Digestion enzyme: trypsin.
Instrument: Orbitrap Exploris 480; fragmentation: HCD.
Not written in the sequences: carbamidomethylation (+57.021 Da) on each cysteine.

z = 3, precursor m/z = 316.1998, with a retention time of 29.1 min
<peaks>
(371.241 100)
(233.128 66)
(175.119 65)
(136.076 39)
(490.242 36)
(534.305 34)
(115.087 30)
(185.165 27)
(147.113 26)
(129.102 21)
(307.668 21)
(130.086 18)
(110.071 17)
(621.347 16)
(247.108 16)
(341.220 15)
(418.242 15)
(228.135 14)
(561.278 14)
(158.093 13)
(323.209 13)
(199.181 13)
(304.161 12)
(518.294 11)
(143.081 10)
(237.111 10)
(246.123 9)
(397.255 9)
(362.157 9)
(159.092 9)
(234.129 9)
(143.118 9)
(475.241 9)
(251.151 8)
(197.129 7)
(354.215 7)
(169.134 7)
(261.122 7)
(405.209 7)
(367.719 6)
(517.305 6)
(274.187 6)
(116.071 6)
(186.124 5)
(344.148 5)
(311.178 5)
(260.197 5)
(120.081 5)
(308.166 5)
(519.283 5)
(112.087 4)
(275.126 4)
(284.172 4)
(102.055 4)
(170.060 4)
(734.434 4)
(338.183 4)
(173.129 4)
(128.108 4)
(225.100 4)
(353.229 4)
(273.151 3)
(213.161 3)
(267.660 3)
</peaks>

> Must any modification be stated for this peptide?
None to report.

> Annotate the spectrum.
Imm-H = 110.071 | y1-H2O = 129.102 | y1-NH3 = 130.086 | y1 = 147.113 | a2 = 185.165 | b2 = 213.161 | y2 = 260.197 | y4^2 = 267.660 | y5^2 = 311.178 | y6^2 = 367.719 | y3 = 397.255 | y4 = 534.305 | y5 = 621.347 | y6 = 734.434

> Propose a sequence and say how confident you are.
VILSHHLK - confident

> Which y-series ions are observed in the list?
y1, y2, y3, y4, y5 and y6.